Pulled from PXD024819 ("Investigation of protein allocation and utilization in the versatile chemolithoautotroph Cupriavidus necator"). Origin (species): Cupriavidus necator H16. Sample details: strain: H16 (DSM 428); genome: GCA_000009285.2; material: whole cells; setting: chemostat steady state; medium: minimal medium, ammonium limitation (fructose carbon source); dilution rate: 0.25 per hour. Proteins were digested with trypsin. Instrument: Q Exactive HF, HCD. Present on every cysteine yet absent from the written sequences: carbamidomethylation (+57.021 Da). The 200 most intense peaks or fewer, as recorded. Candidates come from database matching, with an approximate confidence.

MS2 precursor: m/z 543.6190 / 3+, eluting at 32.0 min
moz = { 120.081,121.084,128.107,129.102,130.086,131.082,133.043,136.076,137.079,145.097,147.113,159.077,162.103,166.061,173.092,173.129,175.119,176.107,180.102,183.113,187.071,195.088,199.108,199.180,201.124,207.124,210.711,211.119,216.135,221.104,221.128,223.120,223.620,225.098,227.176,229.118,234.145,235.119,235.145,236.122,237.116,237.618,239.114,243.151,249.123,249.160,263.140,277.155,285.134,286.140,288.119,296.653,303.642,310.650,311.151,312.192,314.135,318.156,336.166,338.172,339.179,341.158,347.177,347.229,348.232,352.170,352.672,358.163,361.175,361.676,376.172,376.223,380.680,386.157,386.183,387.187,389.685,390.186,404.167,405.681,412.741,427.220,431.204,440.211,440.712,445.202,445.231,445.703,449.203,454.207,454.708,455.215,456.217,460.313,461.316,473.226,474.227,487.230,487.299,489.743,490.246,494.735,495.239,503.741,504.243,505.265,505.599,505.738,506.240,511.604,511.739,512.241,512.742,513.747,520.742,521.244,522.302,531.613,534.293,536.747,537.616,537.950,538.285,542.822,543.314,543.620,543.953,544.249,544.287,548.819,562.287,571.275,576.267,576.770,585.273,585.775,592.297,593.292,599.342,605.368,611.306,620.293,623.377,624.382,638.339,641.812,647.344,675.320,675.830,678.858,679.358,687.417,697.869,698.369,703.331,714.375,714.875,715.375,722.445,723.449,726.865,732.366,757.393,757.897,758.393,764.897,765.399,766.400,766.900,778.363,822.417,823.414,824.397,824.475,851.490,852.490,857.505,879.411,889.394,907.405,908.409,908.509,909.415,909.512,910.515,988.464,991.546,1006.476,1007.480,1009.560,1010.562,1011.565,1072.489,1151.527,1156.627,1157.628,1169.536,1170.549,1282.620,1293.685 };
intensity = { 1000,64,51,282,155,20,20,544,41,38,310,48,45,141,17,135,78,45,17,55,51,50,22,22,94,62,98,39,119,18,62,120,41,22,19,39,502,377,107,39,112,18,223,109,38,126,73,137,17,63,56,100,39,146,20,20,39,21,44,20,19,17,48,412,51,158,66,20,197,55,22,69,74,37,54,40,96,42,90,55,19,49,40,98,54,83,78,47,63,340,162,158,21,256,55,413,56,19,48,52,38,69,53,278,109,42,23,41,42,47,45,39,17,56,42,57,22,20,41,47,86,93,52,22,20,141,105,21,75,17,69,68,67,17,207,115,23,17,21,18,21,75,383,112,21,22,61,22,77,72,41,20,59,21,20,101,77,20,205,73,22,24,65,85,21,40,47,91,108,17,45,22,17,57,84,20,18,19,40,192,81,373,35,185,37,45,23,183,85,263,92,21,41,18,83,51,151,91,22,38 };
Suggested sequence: PHTHFTGEVYILSK (very strong, 99%)
Mods: none; Calculated mass: 1627.8358 Da; Explained intensity: 79%; Cleavages seen: 13 of 13; Protein match: Elongation factor Tu (tuf1, Q0K5Z9); Residues: 303-316; Precursor neutral mass: 1627.835 Da
Explained peaks: 120.081 = imm. F; 136.076 = imm. Y; 234.145 = y2+; 473.226 = b4+; 347.229 = y3+; 623.377 = y5+; 235.119 = b2+; 908.509 = y8+; 454.207 = b8++; 147.113 = y1+; 129.102 = y1-H2O+; 503.741 = b9++; 1009.560 = y9+; 460.313 = y4+; 239.114 = internal-HT; 585.273 = b10++; 722.445 = y6+; 361.175 = b6++; 907.405 = b8+; 909.512 = y8+ isotope; 1006.476 = b9+; 454.708 = b8++ isotope; 352.170 = b6-H2O++; 130.086 = y1-NH3+; 1169.536 = b10+; 310.650 = b5++; 543.620 = p+++; 277.155 = internal-YI; 173.129 = internal-LS-CO; 249.160 = internal-YI-CO; 216.135 = y2-H2O+; 585.775 = b10++ isotope; 237.116 = b4++; 624.382 = y5+ isotope; 504.243 = b9++ isotope; 766.900 = y13++ isotope; 235.145 = internal-VY-CO; 543.953 = p+++ isotope; 389.685 = b7++; 201.124 = internal-LS; 537.950 = p-H2O+++ isotope; 1010.562 = y9+ isotope; 1170.549 = b10+ isotope; 766.400 = y13++; 537.616 = p-H2O+++; 1007.480 = b9+ isotope; 757.897 = y13-H2O++ isotope; 851.490 = y7+; 1156.627 = y10+; 445.202 = b8-H2O++; 908.409 = b8+ isotope; 445.231 = a4+; 544.287 = p+++ 2nd isotope; 620.293 = b5+; 380.680 = b7-H2O++; 263.140 = internal-VY; 723.449 = y6+ isotope; 376.223 = internal-VYI; 494.735 = b9-H2O++; 576.267 = b10-H2O++; 352.672 = b6-H2O++ isotope; 757.393 = y13-H2O++; 121.084 = imm. F isotope; 286.140 = internal-GEV; 449.203 = internal-GEVY; 207.124 = a2+; 221.128 = internal-FT-CO; 647.344 = y11++; 697.869 = y12++; 474.227 = b4+ isotope; 288.119 = internal-TGE; 183.113 = internal-LS-H2O; 361.676 = b6++ isotope; 461.316 = y4+ isotope; 386.183 = internal-THF; 495.239 = b9-H2O++ isotope; 538.285 = p-H2O+++ 2nd isotope; 187.071 = internal-GE; 348.232 = y3+ isotope; 1157.628 = y10+ isotope; 159.077 = internal-TG; 445.703 = b8-H2O++ isotope; 988.464 = b9-H2O+; 336.166 = b3+; 505.265 = internal-EVYI; 390.186 = b7++ isotope; 137.079 = imm. Y isotope; 889.394 = b8-H2O+; 387.187 = internal-TGEV; 211.119 = internal-HT-CO; 229.118 = internal-EV; 236.122 = b2+ isotope; 249.123 = internal-FT; 1293.685 = y11+; 910.515 = y8+ 2nd isotope; 909.415 = b8+ 2nd isotope; 991.546 = y9-H2O+; 592.297 = a5+; 641.812 = b11++; 1282.620 = b11+; 376.172 = internal-HTH; 199.180 = internal-IL-CO; 318.156 = b3-H2O+; 698.369 = y12++ isotope; 638.339 = y11-H2O++; 1011.565 = y9+ 2nd isotope; 758.393 = y13-H2O++ 2nd isotope; 312.192 = y5++; 358.163 = internal-HTH-H2O; 311.151 = b5++ isotope; 852.490 = y7+ isotope; 703.331 = b6-H2O+; 131.082 = internal-TG-CO; 879.411 = a8+; 227.176 = internal-IL; 487.230 = internal-THFT; 237.618 = b4++ isotope; 605.368 = y5-H2O+; 1151.527 = b10-H2O+; 221.104 = internal-HT-H2O; 778.363 = b7+; 576.770 = b10-H2O++ isotope; 285.134 = internal-HF